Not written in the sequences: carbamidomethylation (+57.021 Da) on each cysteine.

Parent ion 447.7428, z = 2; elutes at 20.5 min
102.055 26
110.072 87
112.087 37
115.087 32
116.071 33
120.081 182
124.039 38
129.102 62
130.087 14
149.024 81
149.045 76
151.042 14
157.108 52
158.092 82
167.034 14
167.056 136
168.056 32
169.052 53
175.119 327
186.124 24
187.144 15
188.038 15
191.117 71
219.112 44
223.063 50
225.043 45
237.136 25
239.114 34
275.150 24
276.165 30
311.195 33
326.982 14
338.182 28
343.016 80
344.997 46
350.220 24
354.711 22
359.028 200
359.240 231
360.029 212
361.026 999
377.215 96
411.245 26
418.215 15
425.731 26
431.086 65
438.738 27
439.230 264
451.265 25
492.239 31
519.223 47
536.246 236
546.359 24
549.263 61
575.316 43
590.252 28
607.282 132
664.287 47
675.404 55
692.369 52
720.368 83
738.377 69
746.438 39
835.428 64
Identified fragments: {"112.09": "immonium R-NH3", "157.11": "y1-H2O", "158.09": "y1-NH3", "175.12": "y1", "359.24": "y3", "438.74": "p-H2O²⁺", "439.23": "p-NH3²⁺", "519.22": "b4-NH3", "536.25": "b4", "575.32": "y5", "590.25": "b5-NH3", "607.28": "b5", "692.37": "a6", "720.37": "b6", "738.38": "y6"}
Proposed peptide: RYTDAIR [95%]
Molecular formula: C38H63N13O12 | Bonds covered: 5 of 6 | Protein's organism: Toxoplasma gondii | Residues whose order the peaks leave open: T3-D4

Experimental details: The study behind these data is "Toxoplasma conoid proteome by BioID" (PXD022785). The sample is from Toxoplasma gondii RH. The study sought to identify conoid-associated proteins in Toxoplasma gondii tachyzoites by proximity biotinylation (BioID). Three apical bait proteins (SAS6L, RNG2, MORN3) were fused to the biotin ligase BirA*, and streptavidin-enriched proteins were compared with those from the untagged parental line by label-free spectral counting. Experimental condition: strain: RH Δku80 TATi; material: tachyzoites; treatment: biotin; dose: 150 µM; time: 24 h; medium: ED1 medium in human foreskin fibroblasts; extract: streptavidin pulldown. Digestion was done with trypsin. The measurements were made on Q Exactive.